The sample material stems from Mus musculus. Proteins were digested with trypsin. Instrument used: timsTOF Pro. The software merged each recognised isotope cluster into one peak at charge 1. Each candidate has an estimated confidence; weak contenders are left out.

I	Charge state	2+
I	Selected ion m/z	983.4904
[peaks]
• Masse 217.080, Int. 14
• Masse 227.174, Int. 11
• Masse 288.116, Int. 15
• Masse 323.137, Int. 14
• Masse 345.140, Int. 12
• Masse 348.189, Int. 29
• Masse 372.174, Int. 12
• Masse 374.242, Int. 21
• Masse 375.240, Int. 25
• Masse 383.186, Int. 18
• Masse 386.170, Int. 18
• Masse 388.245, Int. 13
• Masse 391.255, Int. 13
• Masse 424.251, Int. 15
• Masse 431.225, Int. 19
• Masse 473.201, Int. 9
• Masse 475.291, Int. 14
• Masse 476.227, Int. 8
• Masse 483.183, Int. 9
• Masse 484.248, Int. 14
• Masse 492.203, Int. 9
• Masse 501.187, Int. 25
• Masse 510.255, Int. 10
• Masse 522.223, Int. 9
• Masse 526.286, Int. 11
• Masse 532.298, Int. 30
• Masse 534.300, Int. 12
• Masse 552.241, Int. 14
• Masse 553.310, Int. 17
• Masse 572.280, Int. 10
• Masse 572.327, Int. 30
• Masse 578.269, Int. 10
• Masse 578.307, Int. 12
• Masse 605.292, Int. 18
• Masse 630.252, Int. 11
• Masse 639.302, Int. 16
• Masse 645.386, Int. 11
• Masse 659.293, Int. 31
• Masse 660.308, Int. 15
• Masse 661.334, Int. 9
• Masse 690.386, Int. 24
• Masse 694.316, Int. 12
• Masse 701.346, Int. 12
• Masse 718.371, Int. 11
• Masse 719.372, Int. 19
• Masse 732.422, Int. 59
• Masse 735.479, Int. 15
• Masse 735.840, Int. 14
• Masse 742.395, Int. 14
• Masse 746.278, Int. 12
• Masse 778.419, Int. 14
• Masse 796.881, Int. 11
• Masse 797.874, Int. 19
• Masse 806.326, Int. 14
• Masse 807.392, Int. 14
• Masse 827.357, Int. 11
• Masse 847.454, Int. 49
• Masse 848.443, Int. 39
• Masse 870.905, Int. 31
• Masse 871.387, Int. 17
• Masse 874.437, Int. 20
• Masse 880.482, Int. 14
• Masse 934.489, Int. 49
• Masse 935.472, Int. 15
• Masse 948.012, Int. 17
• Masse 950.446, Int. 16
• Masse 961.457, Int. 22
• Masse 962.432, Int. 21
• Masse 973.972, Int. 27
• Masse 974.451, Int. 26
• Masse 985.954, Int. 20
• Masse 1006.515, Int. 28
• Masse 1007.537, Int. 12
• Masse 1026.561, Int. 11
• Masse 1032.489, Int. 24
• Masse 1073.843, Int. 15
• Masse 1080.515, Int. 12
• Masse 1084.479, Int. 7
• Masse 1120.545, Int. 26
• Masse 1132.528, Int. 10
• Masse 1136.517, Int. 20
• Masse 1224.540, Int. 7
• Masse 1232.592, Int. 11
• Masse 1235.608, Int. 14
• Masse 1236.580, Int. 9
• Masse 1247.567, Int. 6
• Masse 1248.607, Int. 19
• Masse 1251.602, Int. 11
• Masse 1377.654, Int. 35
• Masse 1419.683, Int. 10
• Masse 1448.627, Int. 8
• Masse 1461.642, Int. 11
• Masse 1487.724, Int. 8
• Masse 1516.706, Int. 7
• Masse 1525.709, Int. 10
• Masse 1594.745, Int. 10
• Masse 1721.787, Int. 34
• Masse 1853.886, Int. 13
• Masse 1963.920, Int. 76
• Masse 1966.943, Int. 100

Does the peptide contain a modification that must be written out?
Yes, the peptide bears deamidation on N11.

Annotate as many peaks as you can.
227.174 is b2; 345.140 is internal-SQE; 348.189 is internal-LFS; 374.242 is b3; 475.291 is y4; 645.386 is y6; 701.346 is b6-NH3; 718.371 is b6; 732.422 is y7; 796.881 is y15++; 847.454 is y8; 934.489 is y9; 961.457 is b8; 1032.489 is b9; 1120.545 is y11; 1248.607 is y12; 1377.654 is y13; 1487.724 is y14-H2O; 1721.787 is y16-H2O

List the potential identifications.
LLFSQEQDASN(deam)SLGSLQK
Probability: 99%

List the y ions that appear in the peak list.
y4, y6, y7, y8, y9, y11, y12, y13 and y15.

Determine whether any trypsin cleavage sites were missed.
No missed sites.

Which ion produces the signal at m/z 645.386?
The peak at m/z 645.386 is the ion y6, which here means the last 6 residues (LGSLQK), charge 1+.

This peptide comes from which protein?
Leucine rich repeat containing 37 (Lrrc37, A2A9H6), residues 3031 to 3048.